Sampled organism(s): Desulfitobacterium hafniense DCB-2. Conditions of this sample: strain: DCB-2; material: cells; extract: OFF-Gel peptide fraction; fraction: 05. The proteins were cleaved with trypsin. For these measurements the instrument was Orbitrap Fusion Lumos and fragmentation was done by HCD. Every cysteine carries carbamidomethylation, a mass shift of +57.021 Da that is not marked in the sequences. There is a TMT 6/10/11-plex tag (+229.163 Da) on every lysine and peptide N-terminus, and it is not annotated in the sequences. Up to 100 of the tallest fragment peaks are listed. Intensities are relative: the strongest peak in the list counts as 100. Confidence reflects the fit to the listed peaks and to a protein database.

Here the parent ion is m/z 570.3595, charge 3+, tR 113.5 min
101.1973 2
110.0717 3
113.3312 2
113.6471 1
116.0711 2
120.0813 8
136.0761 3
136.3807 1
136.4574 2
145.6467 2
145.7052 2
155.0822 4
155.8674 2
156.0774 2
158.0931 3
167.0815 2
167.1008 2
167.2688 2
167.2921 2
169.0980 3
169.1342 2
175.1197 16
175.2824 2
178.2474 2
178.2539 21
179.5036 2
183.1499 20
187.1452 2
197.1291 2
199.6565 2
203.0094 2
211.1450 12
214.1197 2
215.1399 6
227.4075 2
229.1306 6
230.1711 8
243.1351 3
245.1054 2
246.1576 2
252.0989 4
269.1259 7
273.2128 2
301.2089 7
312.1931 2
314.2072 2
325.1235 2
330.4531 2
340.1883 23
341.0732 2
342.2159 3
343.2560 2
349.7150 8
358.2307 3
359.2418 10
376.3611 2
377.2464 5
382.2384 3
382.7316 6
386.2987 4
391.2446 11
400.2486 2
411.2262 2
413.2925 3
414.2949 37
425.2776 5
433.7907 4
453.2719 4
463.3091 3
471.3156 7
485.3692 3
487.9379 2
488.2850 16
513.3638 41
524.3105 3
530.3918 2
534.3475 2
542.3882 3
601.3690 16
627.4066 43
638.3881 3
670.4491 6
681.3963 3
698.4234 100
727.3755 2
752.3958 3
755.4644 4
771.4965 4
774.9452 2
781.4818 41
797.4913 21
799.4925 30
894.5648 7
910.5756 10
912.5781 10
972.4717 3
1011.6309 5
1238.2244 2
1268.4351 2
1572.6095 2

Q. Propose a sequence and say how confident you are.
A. ALVNATLVPLEIAR (confidence 99%)

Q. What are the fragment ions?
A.
| m/z | ion |
|---|---|
| 698.4234 | y(6)+ |
| 627.4066 | b(4)+ |
| 513.3638 | b(3)+ |
| 781.4818 | b(6)-H2O+ |
| 414.2949 | b(2)+ |
| 799.4925 | b(6)+ |
| 340.1883 | PLE internal |
| 797.4913 | y(7)+ |
| 183.1499 | PL-CO internal |
| 175.1197 | y(1)+ |
| 488.2850 | y(4)+ |
| 601.3690 | y(5)+ |
| 211.1450 | PL internal |
| 910.5756 | y(8)+ |
| 359.2418 | y(3)+ |
| 912.5781 | b(7)+ |
| 349.7150 | y(6)++ |
| 230.1711 | whole tag |
| 894.5648 | b(7)-H2O+ |
| 301.2089 | b(1)+ |
| 215.1399 | TL internal |
| 229.1306 | y(2)-NH3+ |
| 386.2987 | a(2)+ |
| 771.4965 | a(6)+ |
| 453.2719 | PLEI internal |
| 243.1351 | LE internal |
| 158.0931 | y(1)-NH3+ |
| 485.3692 | a(3)+ |
| 681.3963 | y(6)-NH3+ |
| 524.3105 | PLEIA internal |
| 342.2159 | y(3)-NH3+ |
| 197.1291 | VP internal |
| 214.1197 | VN internal |
| 246.1576 | y(2)+ |
| 314.2072 | TLV internal |
| 169.1342 | VP-CO internal |
| 273.2128 | a(1)+ |
| 187.1452 | TL-CO internal |

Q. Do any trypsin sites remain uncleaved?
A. The peptide contains none.

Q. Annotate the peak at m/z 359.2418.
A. m/z 359.2418 is due to y(3)+, that is, the last 3 residues (IAR), charge 1+.